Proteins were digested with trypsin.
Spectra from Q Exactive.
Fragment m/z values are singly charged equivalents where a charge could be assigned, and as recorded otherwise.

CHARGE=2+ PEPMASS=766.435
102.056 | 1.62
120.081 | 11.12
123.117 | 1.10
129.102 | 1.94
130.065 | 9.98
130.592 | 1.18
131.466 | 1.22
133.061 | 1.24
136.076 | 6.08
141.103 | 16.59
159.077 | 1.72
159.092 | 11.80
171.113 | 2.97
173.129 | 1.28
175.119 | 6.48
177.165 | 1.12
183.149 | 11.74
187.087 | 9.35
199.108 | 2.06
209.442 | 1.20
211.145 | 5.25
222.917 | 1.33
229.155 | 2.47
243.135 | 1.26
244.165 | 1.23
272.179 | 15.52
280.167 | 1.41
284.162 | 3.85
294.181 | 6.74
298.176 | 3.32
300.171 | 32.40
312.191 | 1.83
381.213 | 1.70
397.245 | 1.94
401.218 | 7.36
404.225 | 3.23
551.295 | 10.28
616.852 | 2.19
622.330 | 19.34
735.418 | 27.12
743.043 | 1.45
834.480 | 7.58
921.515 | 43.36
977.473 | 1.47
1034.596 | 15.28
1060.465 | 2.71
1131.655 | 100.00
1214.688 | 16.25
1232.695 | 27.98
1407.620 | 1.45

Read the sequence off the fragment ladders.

For the precursor at m/z 766.435 in charge state 2+, the neutral mass is 1530.855 Da.

y series, reading in from the C-terminus, initial value water plus a proton (19.018):
y1 175.119: +156.101 = R
y(n) 404.225: +229.106 = tentatively Q + T, order unknown
y(n) 551.295: +147.070 = F
y(n) 622.330: +71.035 = A
y(n) 735.418: +113.088 = L/I
y(n) 834.480: +99.062 = V
y(n) 921.515: +87.035 = S
y(n) 1034.596: +113.081 = L/I
y(n) 1131.655: +97.059 = P
y(n) 1232.695: +101.040 = T
From the last y ion to the whole peptide (MH+): 299.17 = tentatively L/I + W, order unknown

b ladder, starting at 1.007 for a proton, read from the N-terminus:
b2 300.171: +299.164 = tentatively L/I + W, order unknown
b3 401.218: +101.047 = T

So far the sequence reads [gap 299.164]TPLSVLAF[gap 229.106]R, with masses in place of the unread parts. L is written for L/I.

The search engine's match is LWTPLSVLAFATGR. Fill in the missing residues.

LW accounts for the 299.164 gap (calc. 299.163).
ATG accounts for the 229.106 gap (calc. 229.106).
Its calculated mass is 1530.856 Da, and the precursor gives 1530.855.

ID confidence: 99%
Fragment ions: imm(F) at 120.08; int TG at 159.08; imm(W) at 159.09; int TP-CO at 171.11; y(1) at 175.12; int PL-CO at 183.15; int TP at 199.11; int PL at 211.15; a(2) at 272.18; int PLS-H2O at 280.17; int TPL-H2O at 294.18; int PLS at 298.18; b(2) at 300.17; int TPL at 312.19; int PLSV at 397.25; b(3) at 401.22; y(4) at 404.23; y(5) at 551.30; y(12)(2+) at 616.85; y(6) at 622.33; y(7) at 735.42; y(8) at 834.48; y(9) at 921.52; y(10) at 1034.60; y(11) at 1131.66; y(12)-H2O at 1214.69; y(12) at 1232.70